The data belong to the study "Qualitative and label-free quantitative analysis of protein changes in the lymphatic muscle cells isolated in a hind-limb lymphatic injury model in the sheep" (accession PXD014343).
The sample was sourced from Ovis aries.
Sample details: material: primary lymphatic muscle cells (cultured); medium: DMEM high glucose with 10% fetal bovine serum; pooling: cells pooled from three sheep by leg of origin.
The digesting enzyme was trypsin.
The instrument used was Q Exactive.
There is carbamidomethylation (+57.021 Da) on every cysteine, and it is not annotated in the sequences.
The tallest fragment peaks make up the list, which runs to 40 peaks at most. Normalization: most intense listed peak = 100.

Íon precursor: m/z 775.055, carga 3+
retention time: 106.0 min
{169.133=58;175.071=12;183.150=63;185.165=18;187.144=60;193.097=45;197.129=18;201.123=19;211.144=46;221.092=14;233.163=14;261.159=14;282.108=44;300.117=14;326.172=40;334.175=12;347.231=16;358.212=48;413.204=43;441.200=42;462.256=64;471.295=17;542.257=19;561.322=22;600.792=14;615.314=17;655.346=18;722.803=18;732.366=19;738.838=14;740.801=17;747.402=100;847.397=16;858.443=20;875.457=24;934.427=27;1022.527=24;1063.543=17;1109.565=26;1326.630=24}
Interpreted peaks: 347.231 = y3 +SLK, 462.256 = y4 +D, 561.322 = y5 +V, 747.402 = y6 +W, 875.457 = y7 +Q, 1022.527 = y8 +F, 1109.565 = y9 +S, 300.117 = b3 +DSP, 413.204 = b4 +I, 858.443 = y7-NH3, 282.108 = b3-H2O, 542.257 = b5-H2O, 655.346 = b6-H2O, 175.071 = a2, 326.172 = int(PVE), 358.212 = int(PIF), 441.200 = int(PVED), 471.295 = int(PIFL)
Top candidate: DSPIFLPVEDTSFQWVDSLK (strong)
Modifications: none; Explained intensity: 51%; Cleavages seen: 9 of 19; Residues the ladder does not order: D1-P3, F5-T11, S18-K20